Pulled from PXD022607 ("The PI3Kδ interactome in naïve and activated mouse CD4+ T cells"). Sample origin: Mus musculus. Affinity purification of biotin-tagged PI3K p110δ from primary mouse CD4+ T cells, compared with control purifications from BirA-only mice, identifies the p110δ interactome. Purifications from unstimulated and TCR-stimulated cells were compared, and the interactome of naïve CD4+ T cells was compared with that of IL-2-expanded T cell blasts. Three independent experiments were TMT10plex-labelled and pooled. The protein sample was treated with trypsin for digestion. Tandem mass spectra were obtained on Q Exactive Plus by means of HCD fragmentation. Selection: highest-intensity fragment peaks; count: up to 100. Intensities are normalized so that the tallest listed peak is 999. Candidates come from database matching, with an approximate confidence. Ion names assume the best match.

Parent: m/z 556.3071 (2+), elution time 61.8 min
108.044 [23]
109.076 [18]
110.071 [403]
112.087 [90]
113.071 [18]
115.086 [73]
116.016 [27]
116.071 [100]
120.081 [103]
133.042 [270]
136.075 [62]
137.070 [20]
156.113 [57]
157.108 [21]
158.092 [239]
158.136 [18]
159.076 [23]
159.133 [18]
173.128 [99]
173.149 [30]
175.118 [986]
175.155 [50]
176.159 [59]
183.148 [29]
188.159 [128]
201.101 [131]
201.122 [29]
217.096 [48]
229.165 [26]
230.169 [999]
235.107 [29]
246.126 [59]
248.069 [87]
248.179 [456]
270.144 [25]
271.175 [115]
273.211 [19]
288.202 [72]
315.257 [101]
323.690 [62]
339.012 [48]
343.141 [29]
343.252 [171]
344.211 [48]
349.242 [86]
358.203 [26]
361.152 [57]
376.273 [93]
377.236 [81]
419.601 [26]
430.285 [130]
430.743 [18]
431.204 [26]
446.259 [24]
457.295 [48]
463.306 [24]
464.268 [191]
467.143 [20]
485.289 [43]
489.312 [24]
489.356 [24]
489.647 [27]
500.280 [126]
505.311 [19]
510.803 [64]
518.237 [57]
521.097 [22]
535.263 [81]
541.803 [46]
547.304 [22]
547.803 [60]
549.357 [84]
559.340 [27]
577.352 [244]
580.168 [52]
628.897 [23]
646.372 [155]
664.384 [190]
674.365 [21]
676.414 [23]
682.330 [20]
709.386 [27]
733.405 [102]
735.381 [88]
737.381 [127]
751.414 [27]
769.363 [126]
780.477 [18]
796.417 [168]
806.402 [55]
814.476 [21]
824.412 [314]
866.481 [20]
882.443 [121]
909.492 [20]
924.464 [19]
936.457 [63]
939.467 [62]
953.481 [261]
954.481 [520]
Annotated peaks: {"y(1) +R": 175.118, "y(2) +L": 288.202, "y(4) +SC(+57.02)": 535.263, "y(5) +F": 682.330, "y(6) +S": 769.363, "b(1) +(+229.16)-L": 343.252, "b(2) +S": 430.285, "b(3) +F": 577.352, "b(4) +S": 664.384, "b(5) +C(+57.02)": 824.412, "y(1)-18": 157.108, "y(1)-17": 158.092, "y(2)-17": 271.175, "y(3)-17": 431.204, "y(4)-17": 518.237, "b(3)-18": 559.340, "b(4)-18": 646.372, "b(5)-18": 806.402, "a(1)": 315.257, "a(3)": 549.357, "a(5)": 796.417, "precursor-18^2": 547.304, "int. SC(+57.02)L-18": 343.141, "int. SC(+57.02)L": 361.152, "imm(R-17)": 112.087, "imm(F)": 120.081, "imm(C(cam))": 133.042, "intact tag": 230.169}
Possible sequences:
1. (+229.16)-LSFSC(+57.02)LR (0.98)
PTMs: a TMT 6/10/11-plex tag on the N-terminus and carbamidomethylation on C5
Theoretical neutral mass: 1110.6059 Da
Precursor mass error: -5.6 ppm
Intensity explained: 50%
Residues the ladder does not order: none